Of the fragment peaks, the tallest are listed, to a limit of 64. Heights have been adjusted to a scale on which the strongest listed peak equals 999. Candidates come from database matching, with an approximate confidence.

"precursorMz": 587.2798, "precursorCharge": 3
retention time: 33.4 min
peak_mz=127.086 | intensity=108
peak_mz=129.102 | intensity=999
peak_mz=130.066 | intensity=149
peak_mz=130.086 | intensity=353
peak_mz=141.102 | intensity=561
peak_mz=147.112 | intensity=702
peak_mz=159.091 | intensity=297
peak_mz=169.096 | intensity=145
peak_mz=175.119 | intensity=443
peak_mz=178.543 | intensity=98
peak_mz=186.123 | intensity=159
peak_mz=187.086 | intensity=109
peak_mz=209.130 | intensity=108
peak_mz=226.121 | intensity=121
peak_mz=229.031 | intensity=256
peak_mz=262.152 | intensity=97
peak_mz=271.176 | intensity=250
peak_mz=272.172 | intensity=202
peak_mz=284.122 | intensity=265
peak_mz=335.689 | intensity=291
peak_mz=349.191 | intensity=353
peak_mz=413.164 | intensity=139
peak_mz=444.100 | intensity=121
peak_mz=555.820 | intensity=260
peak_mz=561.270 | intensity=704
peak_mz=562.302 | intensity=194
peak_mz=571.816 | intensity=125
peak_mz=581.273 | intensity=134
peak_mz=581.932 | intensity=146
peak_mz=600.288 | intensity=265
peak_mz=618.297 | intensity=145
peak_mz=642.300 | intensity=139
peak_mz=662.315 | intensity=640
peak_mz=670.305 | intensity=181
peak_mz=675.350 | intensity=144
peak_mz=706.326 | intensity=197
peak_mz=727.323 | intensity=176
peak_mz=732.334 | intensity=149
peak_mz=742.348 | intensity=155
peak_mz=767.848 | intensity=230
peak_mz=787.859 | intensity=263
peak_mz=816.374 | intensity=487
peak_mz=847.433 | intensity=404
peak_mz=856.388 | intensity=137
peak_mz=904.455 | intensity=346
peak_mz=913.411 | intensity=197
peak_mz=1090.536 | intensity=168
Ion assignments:
147.11  y1 +K
349.19  y3 +AM
561.27  y5 +PD
662.32  y6 +T
847.43  y7 +K[Carbamidomethyl]
904.46  y8 +G
1090.54  y9 +W
732.33  y12++ +EDE
767.85  y13++ +A
816.37  y14++ +P
670.31  b6
856.39  b7 +W
913.41  b8 +G
600.29  b10++ +K[Carbamidomethyl]T
706.33  b12++ +PD
129.10  y1-H2O
130.09  y1-NH3
209.13  b2-NH3
581.27  precursor-H2O+++
141.10  int(PA-CO)
169.10  int(PA)
284.12  int(PDA)
413.16  int(PAED)
159.09  Imm-W
Candidates:
- KPAEDEWGK[Carbamidomethyl]TPDAMK: 90%
Molecular formula: C76H118N20O26S | Cleavages seen: 10 of 14 | Organism: Homo sapiens | Observed mass: 1758.818 Da | Residues whose order the peaks leave open: E4-E6, P11-D12, A13-M14

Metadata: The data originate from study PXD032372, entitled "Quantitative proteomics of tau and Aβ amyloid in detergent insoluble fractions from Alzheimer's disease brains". The sample is from Homo sapiens. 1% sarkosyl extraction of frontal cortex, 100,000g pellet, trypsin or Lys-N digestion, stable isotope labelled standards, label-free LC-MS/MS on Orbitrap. Recorded for this sample: material: frontal cortex; clinical group: Alzheimer's disease. The proteins underwent trypsin digestion. Spectra from Orbitrap Eclipse, fragmentation method HCD.